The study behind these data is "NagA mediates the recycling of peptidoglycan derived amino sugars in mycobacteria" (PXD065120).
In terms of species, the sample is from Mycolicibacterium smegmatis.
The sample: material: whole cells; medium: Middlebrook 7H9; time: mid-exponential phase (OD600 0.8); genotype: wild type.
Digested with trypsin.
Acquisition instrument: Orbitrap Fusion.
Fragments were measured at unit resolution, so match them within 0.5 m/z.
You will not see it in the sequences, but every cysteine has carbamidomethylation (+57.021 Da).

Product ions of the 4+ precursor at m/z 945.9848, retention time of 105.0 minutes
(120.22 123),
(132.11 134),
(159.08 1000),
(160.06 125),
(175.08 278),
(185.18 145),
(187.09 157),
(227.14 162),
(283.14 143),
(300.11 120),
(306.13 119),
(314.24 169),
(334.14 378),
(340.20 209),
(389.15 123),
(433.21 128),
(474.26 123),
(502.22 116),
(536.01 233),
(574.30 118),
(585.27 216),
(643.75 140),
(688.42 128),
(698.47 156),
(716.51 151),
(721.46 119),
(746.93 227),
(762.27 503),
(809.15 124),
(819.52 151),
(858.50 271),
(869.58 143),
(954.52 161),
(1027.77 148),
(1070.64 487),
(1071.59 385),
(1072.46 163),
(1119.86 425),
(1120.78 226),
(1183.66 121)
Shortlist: {"FWVQEEPANQGAWPSFGLTLPEILPDHFTGLKR": "good"}
PTMs: none
Chemical formula: C178H258N44O48
Monoisotopic mass: 3779.9100 Da
Explained intensity: 65%
Cleavages seen: 15 of 32
Measured neutral mass: 3779.910 Da
Ion assignments:
- imm. W, 159.08
- y1, 175.08
- a2, 306.13
- b2, 334.14
- b3, 433.21
- y9²⁺, 536.01
- y5, 574.30
- b11²⁺, 643.75
- y6, 721.46
- y20³⁺, 746.93
- y13²⁺, 762.27
- y21³⁺, 809.15
- b6, 819.52
- y7, 858.50
- y17²⁺, 954.52
- y18²⁺, 1027.77
- y9, 1070.64
- y9 iso1, 1071.59
- y20²⁺, 1119.86
- y10, 1183.66